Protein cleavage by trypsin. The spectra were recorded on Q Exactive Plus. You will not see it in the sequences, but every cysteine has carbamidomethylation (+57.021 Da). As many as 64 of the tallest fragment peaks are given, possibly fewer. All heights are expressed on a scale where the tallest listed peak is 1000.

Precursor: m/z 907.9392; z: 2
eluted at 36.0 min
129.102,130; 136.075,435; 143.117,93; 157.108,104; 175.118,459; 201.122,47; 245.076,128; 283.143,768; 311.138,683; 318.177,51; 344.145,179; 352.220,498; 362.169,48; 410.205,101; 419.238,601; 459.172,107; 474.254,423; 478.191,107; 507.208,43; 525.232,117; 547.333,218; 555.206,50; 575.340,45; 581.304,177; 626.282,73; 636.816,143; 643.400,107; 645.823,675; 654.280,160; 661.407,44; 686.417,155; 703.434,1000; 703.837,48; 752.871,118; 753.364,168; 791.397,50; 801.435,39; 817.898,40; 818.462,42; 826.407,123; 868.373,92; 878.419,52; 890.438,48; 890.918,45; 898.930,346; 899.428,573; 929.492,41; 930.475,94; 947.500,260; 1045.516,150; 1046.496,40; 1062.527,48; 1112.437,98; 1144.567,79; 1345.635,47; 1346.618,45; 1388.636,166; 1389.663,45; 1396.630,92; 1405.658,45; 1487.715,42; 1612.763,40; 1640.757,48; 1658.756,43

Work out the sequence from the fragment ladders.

The 2+ precursor at m/z 907.9392 corresponds to a neutral mass of 1813.864 Da.

For the y series, read from the C-terminus and start from water plus a proton (19.018):
y1 175.118: +156.100 = R
y3 419.238: +244.120 = a gap that may be F + P, or L/I + M (this step gives no order)
y4 575.340: +156.102 = R
y5 703.434: +128.094 = K
y6 818.462: +115.028 = D
y7 947.500: +129.038 = E
y8 1062.527: +115.027 = D
y ion 1405.658: +343.131 = an unresolved gap
Final y -> MH+: 409.21 = an unresolved gap

b series, N-terminal end first, starting from the mass of a proton (1.007):
b2 311.138: +310.131 = a gap that may be F + Y (this step gives no order)
b3 410.205: +99.067 = V
b4 525.232: +115.027 = D
b5 654.280: +129.048 = E
b7 868.373: +214.093 = a gap that may be D + V (this step gives no order)
b9 1112.437: +244.064 = a gap that may be D + E (this step gives no order)
b11 1396.630: +284.193 = a gap that may be K + R (this step gives no order)
b13 1640.757: +244.127 = a gap that may be F + P, or L/I + M (this step gives no order)
Last b ion to MH+ minus water: 156.10 = R

From b 654.280, y 1062.527 and the neutral mass: 99.07 = V

Sequence with mass gaps: {310.131}VDEVDEDKR{244.127}R.

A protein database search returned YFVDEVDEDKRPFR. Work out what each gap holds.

310.131: YF, 310.132 by calculation
244.127: PF, 244.121 by calculation
The peptide's calculated mass is 1813.864 Da.

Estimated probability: 0.99
Peak labels:
* 175.118 = y(1)
* 419.238 = y(3)
* 575.340 = y(4)
* 703.434 = y(5)
* 818.462 = y(6)
* 947.500 = y(7)
* 474.254 = y(7)++
* 1062.527 = y(8)
* 581.304 = y(9)++
* 645.823 = y(10)++
* 1405.658 = y(11)
* 752.871 = y(12)++
* 826.407 = y(13)++
* 311.138 = b(2)
* 410.205 = b(3)
* 525.232 = b(4)
* 654.280 = b(5)
* 868.373 = b(7)
* 1112.437 = b(9)
* 1396.630 = b(11)
* 1640.757 = b(13)
* 157.108 = y(1)-H2O
* 801.435 = y(6)-NH3
* 929.492 = y(7)-H2O
* 930.475 = y(7)-NH3
* 1144.567 = y(9)-NH3
* 636.816 = y(10)-H2O++
* 1388.636 = y(11)-NH3
* 1487.715 = y(12)-NH3
* 817.898 = y(13)-NH3++
* 283.143 = a(2)
* 626.282 = a(5)
* 1612.763 = a(13)
* 898.930 = precursor-H2O++
* 899.428 = precursor-NH3++
* 245.076 = internal DE
* 344.145 = internal VDE
* 362.169 = internal FVD
* 459.172 = internal DEVD
* 136.075 = imm Y